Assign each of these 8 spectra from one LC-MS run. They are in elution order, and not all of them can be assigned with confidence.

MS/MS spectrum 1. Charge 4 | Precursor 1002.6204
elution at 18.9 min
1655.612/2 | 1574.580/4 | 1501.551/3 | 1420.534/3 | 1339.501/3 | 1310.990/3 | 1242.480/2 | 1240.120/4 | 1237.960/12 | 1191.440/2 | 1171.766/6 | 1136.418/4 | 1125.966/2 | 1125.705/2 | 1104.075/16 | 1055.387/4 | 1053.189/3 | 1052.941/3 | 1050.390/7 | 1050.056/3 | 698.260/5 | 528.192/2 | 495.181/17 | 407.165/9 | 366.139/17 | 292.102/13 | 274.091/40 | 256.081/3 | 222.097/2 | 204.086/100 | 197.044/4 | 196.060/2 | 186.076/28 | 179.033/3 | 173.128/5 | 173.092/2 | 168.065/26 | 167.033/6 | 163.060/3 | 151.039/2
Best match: unidentified
Observed mass: 4006.452 Da

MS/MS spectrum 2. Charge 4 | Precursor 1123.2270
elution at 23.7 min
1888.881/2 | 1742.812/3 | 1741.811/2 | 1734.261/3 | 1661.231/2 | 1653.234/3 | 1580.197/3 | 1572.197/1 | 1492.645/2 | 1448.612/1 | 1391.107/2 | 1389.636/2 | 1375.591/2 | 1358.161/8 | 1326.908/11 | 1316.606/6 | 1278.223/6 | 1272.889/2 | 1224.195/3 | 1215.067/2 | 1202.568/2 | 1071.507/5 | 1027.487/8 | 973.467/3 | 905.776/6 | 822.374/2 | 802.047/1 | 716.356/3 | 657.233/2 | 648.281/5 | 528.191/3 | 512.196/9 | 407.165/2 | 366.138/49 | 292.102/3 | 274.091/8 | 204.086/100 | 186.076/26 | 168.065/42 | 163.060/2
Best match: unassigned
Observed mass: 4488.879 Da

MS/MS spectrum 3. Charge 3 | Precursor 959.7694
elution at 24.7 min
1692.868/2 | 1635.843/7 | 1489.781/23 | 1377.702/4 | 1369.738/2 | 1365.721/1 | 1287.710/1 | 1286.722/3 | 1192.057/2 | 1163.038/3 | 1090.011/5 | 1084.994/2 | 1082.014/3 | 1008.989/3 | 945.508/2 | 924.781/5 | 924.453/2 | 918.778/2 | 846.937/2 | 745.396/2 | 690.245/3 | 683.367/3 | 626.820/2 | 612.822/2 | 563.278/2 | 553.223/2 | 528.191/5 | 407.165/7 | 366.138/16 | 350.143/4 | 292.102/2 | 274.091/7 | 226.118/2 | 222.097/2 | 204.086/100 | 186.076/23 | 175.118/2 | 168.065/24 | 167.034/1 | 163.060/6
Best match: unidentified
Observed mass: 2876.286 Da

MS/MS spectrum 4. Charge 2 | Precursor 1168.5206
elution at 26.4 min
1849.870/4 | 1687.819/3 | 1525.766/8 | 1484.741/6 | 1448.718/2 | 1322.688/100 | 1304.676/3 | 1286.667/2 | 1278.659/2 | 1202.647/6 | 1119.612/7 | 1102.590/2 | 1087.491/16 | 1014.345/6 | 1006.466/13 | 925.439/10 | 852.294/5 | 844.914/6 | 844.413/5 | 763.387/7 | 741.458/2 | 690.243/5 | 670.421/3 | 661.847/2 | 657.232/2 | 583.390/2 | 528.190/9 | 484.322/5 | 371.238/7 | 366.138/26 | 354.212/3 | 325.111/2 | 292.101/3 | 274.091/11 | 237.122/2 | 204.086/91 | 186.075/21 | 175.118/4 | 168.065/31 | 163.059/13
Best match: TYNASVLPVR, glycosylated (about 1216 Da of glycan, composition uncertain), probability 0.90
Observed mass: 2335.027 Da
Peak labels: {"ox HexNAc-2H2O": 168.065, "y1": 175.118, "ox HexNAc-H2O": 186.075, "ox HexNAc": 204.086, "a2": 237.122, "y3-NH3": 354.212, "ox HexHexNAc": 366.138, "y3": 371.238, "y4": 484.322, "ox Hex2HexNAc": 528.190, "y5": 583.390, "Y1^2": 661.847, "y6": 670.421, "y7": 741.458, "Y2^2": 763.387, "Y3^2": 844.413, "Y3^2+i": 844.914, "Y4^2": 925.439, "Y5^2": 1006.466, "Y0": 1119.612, "Y1": 1322.688, "Y2": 1525.766, "Y3": 1687.819, "Y4": 1849.870}

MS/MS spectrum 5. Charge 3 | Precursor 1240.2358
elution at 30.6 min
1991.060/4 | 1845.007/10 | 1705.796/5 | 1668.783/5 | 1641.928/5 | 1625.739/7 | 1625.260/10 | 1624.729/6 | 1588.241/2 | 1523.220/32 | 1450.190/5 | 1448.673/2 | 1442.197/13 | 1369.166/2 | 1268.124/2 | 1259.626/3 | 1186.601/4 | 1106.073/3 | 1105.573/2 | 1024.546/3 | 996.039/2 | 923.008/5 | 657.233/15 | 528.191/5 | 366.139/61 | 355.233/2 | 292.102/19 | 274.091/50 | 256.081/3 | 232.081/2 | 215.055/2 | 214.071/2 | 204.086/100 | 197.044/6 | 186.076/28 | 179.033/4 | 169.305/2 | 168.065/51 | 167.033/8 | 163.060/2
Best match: no confident match
Observed mass: 3717.686 Da

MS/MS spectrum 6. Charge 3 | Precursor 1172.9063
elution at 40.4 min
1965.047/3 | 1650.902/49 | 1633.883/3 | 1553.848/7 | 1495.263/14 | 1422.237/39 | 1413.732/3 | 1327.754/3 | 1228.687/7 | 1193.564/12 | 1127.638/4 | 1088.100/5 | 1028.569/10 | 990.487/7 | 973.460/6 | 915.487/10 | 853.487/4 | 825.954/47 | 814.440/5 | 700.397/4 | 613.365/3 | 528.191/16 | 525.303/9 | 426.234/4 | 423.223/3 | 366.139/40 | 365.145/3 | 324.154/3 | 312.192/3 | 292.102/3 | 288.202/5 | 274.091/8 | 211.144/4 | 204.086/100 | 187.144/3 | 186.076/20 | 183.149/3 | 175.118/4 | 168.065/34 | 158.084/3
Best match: SNYTPITNVPPEVTVLTNSPVELR carrying about 876 Da of N-glycan of unsettled composition, probability 0.90
Observed mass: 3515.697 Da
Peak labels: {"ox HexNAc-2H2O": 168.065, "y1": 175.118, "int(PI-CO)": 183.149, "ox HexNAc-H2O": 186.076, "ox HexNAc": 204.086, "int(PI)": 211.144, "y2": 288.202, "int(TPI)": 312.192, "int(PPE)": 324.154, "b3": 365.145, "ox HexHexNAc": 366.139, "int(VPPE)": 423.223, "int(PITN)": 426.234, "int(PITNV)": 525.303, "ox Hex2HexNAc": 528.191, "y5": 613.365, "y6": 700.397, "y7": 814.440, "y15^2": 825.954, "y8": 915.487, "b9-NH3": 973.460, "b9": 990.487, "y9": 1028.569, "y20^2": 1088.100, "y10": 1127.638, "y11": 1228.687, "y12": 1327.754, "Y1^2": 1422.237, "Y1+Fuc^2": 1495.263, "y14": 1553.848, "y15-NH3": 1633.883, "y15": 1650.902, "y18": 1965.047}

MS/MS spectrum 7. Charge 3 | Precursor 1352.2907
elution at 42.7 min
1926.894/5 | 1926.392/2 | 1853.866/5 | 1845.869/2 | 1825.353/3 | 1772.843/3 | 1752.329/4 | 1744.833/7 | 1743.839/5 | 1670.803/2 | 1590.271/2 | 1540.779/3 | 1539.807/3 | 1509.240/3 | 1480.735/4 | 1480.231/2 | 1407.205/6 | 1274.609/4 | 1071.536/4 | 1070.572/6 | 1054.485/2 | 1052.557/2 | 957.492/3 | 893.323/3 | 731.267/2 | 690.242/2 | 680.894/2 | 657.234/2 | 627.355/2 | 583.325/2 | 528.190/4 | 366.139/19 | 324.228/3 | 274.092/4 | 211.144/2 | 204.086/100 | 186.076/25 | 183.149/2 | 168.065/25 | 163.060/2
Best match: unknown
Observed mass: 4053.850 Da

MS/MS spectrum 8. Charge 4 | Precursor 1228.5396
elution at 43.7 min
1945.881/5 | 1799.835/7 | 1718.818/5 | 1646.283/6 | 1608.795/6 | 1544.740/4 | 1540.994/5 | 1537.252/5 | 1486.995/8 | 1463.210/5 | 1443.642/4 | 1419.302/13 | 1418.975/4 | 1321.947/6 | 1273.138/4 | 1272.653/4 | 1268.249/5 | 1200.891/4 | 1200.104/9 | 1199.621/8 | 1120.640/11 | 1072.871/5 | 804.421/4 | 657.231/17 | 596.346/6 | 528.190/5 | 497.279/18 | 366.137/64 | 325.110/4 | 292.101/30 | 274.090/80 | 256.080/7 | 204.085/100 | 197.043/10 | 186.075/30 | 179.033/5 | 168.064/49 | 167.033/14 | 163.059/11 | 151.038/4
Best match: none found
Observed mass: 4910.129 Da

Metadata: Tissue samples come in paired C and N pieces from nine donors (G2–G10), possibly cancer and adjacent normal tissue. Plasma and RB samples were processed in triplicate with additional pretreatment variants (SMSC, RPR). Cleavage enzyme: trypsin. Which fragmentation method? HCD.